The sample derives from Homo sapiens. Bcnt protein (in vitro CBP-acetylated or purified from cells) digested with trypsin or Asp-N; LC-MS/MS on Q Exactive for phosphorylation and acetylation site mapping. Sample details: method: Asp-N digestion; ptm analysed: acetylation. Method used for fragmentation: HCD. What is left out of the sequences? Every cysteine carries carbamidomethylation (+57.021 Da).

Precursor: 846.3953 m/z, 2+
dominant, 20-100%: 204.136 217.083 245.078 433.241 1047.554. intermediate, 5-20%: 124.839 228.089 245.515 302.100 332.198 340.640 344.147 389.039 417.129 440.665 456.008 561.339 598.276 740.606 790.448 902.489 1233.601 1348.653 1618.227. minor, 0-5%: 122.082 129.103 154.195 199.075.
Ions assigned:
  204.136 y2 +GK
  332.198 y3 +Q
  433.241 y4 +T
  561.339 y5 +K
  790.448 y7 +TQ
  1047.554 y9 +EQ
  1233.601 y11 +GE
  1348.653 y12 +D
  245.078 b2 +DE
  344.147 b3 +V
  129.103 y1-H2O
  217.083 a2
  302.100 int. DGE
Possible peptides: {"DEVDGEEQTQKTQGK": "firm, 99%"}
Precursor error: +6.8 ppm | Explained intensity: 77% | From protein: Craniofacial development protein 1 (CFDP1, Q9UEE9) | Species: Homo sapiens | Residues whose order the peaks leave open: D1-E2, G5-E6, E7-Q8, T9-Q10, G14-K15